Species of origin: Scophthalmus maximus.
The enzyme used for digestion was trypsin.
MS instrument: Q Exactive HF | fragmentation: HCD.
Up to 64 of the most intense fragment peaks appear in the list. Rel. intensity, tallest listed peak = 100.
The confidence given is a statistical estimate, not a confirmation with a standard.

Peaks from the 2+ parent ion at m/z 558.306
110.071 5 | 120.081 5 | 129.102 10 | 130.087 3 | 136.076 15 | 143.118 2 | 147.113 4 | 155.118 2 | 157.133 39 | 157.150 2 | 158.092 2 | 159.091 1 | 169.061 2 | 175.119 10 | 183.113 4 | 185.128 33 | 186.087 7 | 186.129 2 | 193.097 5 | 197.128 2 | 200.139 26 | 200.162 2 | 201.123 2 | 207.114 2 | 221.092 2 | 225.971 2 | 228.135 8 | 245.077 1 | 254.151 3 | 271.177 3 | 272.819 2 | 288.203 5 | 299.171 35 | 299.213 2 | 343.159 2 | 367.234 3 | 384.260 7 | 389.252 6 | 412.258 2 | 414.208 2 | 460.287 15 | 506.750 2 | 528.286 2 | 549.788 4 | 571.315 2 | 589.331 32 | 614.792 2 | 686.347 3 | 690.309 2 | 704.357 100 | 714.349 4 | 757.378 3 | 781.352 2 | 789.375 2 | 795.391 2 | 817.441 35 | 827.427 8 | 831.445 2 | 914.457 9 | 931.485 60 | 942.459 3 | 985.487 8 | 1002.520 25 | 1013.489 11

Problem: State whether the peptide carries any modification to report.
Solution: No.

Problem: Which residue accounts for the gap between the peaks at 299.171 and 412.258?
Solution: With a residue mass of 113.084, leucine or isoleucine (L/I) matches the gap of 113.087.

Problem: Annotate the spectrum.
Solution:
157.133 a2
158.092 y1-NH3
175.119 y1
185.128 b2
186.087 internal AN
200.139 internal NI-CO
228.135 internal NI
245.077 internal DE
271.177 a3
288.203 y2
299.171 b3
343.159 internal NID
384.260 a4
389.252 y3
412.258 b4
460.287 y4
549.788 precursor-NH3^2+
571.315 y5-H2O
589.331 y5
686.347 y6-H2O
704.357 y6
817.441 y7
914.457 y8-NH3
931.485 y8
985.487 y9-NH3
1002.520 y9

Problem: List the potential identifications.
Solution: LANIDEATLR
Probability correct: 99%
Other contenders: none

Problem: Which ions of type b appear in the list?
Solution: b2, b3 and b4.

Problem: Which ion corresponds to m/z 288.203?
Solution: That's y2 at m/z 288.203, in other words the last 2 residues (LR), charge 1+.

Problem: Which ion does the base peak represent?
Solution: The signal at m/z 704.357 corresponds to y6, namely the last 6 residues (DEATLR), charge 1+.

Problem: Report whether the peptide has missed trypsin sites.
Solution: No, none.